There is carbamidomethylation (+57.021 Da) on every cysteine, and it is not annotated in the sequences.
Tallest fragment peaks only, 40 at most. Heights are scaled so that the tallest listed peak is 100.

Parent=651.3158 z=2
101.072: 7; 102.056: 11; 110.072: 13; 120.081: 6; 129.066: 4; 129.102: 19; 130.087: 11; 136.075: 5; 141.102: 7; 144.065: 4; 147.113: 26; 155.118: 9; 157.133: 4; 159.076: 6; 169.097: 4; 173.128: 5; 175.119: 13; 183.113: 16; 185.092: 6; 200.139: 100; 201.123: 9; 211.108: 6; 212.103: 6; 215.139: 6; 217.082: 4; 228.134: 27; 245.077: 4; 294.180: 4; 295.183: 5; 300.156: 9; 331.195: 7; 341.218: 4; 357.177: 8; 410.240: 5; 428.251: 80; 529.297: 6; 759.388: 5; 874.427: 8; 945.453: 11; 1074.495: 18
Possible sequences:
1. NIEADETTPPSK (confidence 99%)
Elemental formula: C54H88N14O23
Error: +1.8 ppm
Bond coverage: 7 of 11
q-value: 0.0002
Protein: Structural maintenance of chromosomes protein 4 (smc-4, Q20060)
Protein positions: 1503-1514
Species: Caenorhabditis elegans
Neutral mass: 1300.617 Da
Residues whose order the peaks leave open: N1-I2, A4-D5, E6-T7, P10-S11
Labelled peaks:
200.139,a2
428.251,y4
228.134,b2
147.113,y1
129.102,y1-H2O
1074.495,y10
102.056,imm(E)
945.453,y9
130.087,y1-NH3
300.156,int(TTP)
357.177,b3
331.195,y3
529.297,y5
211.108,b2-NH3
185.092,int(PS)
759.388,y7
410.240,y4-H2O
217.082,int(DE-CO)
245.077,int(DE)

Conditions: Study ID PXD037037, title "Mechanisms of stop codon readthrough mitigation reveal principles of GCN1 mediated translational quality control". The study covers Caenorhabditis elegans and Homo sapiens. Digestion: trypsin. Fragment spectra were generated by HCD and measured on Q Exactive HF.